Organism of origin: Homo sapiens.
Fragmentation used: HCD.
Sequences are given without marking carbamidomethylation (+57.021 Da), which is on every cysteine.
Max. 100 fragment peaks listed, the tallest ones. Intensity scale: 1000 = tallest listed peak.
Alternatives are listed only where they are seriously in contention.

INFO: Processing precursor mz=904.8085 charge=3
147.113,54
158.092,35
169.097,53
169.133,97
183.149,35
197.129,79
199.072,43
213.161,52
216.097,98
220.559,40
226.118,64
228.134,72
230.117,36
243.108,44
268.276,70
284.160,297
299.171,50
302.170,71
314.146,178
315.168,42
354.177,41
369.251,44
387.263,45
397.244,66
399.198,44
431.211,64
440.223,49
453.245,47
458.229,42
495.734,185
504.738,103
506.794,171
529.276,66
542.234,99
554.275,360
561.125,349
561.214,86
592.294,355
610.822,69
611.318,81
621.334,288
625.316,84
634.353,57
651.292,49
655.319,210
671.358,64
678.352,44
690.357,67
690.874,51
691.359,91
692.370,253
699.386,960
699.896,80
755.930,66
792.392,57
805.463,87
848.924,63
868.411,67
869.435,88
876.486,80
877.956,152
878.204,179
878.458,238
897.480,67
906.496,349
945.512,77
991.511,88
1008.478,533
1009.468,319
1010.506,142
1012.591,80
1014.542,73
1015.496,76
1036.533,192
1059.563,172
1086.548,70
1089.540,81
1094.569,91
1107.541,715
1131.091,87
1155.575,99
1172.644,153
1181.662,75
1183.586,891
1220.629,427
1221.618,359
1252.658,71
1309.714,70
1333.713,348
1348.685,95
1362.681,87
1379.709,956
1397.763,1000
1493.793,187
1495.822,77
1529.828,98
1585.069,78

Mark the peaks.
int(PA) = 169.097 | int(PV-CO) = 169.133 | int(PV) = 197.129 | int(VI) = 213.161 | int(IN) = 228.134 | int(AGN) = 243.108 | b6-H2O²⁺ = 302.170 | y3 = 314.146 | b9-H2O²⁺ = 431.211 | b9²⁺ = 440.223 | b10-H2O²⁺ = 495.734 | b10²⁺ = 504.738 | int(PAFNV) = 529.276 | y6 = 542.234 | b11²⁺ = 554.275 | y12²⁺ = 592.294 | b12²⁺ = 610.822 | b6 = 621.334 | y7 = 655.319 | b7 = 678.352 | y14²⁺ = 690.357 | b8 = 792.392 | y9 = 868.411 | b10 = 1008.478 | y10 = 1015.496 | y11 = 1086.548 | b11-H2O = 1089.540 | b11 = 1107.541 | y12 = 1183.586 | b12 = 1220.629 | b13 = 1333.713 | y14-NH3 = 1362.681 | y14 = 1379.709 | b15 = 1529.828

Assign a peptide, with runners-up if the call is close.
HIADLAGNSEVILPVPAFNVINGGSHA [99%]

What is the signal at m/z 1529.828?
The annotation at m/z 1529.828 is b15, which stands for the first 15 residues (HIADLAGNSEVILPV), charge 1+.

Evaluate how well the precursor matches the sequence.
Using the theoretical m/z of 904.8083, one obtains an error of +0.2 ppm.

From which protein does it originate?
Alpha-enolase (ENO1, P06733), residues 133 to 159.

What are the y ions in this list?
y3, y6, y7, y9, y10, y11, y12 and y14.